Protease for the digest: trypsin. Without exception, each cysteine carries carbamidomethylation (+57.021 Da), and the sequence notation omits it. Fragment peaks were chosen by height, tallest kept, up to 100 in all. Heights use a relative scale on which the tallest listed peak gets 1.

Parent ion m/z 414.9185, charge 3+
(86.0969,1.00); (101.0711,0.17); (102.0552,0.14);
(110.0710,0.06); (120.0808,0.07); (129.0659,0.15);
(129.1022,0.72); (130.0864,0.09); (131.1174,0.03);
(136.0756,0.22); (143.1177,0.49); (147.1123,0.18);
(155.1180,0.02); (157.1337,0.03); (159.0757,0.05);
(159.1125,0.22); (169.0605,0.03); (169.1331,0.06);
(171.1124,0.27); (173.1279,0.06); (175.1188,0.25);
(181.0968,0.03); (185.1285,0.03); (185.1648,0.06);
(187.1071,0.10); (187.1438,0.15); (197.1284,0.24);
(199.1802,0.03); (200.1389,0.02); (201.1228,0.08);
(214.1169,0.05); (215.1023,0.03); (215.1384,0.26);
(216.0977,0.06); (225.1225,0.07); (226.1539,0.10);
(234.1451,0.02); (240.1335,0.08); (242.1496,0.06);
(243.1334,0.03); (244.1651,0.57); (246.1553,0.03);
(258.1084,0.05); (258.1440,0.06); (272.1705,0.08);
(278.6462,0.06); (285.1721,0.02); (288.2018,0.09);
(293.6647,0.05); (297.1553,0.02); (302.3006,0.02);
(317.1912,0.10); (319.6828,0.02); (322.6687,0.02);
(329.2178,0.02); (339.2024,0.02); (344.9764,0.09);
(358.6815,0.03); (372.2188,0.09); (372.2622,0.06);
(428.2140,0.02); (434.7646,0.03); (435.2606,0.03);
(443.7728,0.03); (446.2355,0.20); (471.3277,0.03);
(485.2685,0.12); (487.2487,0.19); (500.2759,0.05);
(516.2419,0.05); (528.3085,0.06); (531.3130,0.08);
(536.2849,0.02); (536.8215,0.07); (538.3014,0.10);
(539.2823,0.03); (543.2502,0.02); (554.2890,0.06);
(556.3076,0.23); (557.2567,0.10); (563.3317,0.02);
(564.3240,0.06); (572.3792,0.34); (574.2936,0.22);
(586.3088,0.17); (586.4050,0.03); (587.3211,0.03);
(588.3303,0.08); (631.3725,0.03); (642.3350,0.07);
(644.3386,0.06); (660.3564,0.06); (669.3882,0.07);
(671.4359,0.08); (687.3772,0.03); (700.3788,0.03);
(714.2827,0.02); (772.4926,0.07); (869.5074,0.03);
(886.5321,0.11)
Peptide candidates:
1. VASVNTVTVKPK (0.99)
Chemical formula: C55H99N15O17 | Calculated mass: 1241.7343 Da | Error: -0.5 ppm | Share of listed intensity explained: 34% | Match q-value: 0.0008 | Observed mass: 1241.734 Da
Peak identities:
- y(1)-H2O, 129.1022
- y(2), 244.1651
- a(2), 143.1177
- y(5), 572.3792
- b(2), 171.1124
- y(1), 147.1123
- y(8), 886.5321
- y(2)-H2O, 226.1539
- y(1)-NH3, 130.0864
- b(3)-H2O, 240.1335
- y(6), 671.4359
- y(7), 772.4926
- y(10)++, 536.8215
- y(3), 372.2622
- b(3), 258.1440
- y(10)-NH3++, 528.3085
- b(6)-H2O, 554.2890
- y(4), 471.3277
- y(8)-NH3++, 435.2606
- y(8)-NH3, 869.5074
- y(8)++, 443.7728
- y(8)-H2O++, 434.7646
- b(4)-H2O, 339.2024
- int. TVK, 329.2178
- y(11)-H2O++, 563.3317